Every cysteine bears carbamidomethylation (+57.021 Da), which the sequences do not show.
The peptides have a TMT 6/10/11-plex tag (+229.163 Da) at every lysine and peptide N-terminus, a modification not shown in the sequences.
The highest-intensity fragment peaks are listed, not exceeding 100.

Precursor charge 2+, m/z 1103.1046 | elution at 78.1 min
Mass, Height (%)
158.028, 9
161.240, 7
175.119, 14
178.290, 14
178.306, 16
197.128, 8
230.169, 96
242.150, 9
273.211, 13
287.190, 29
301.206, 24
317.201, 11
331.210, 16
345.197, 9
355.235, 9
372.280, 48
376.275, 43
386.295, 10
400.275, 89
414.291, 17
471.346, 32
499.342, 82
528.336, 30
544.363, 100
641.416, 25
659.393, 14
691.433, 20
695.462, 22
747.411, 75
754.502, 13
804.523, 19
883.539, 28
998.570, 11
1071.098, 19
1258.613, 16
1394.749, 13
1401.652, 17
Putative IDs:
  GIVPVTSDCQDLFPAK [secure, 99%]
Chemical formula: C93[13C]8H163N21[15N]2O29S; Error: +1.3 ppm; Share of listed intensity explained: 61%; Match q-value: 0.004; Observed mass: 2204.195 Da
Fragment matches: 197.128: int. VP | 230.169: cleaved tag | 287.190: b1+ | 372.280: a2+ | 376.275: y1+ | 400.275: b2+ | 471.346: a3+ | 499.342: b3+ | 544.363: y3+ | 691.433: y4+ | 695.462: b5+ | 804.523: y5+ | 883.539: b7+ | 998.570: b8+

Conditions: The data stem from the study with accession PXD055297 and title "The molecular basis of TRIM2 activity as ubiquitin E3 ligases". Species listed for the study: Homo sapiens and Mus musculus. Experimental condition: method: TMT isobaric labelling, high pH reversed-phase fractionation, nanoLC-MS/MS DDA; fraction: fraction 3. Protein cleavage by trypsin. The experiment used HCD for fragmentation.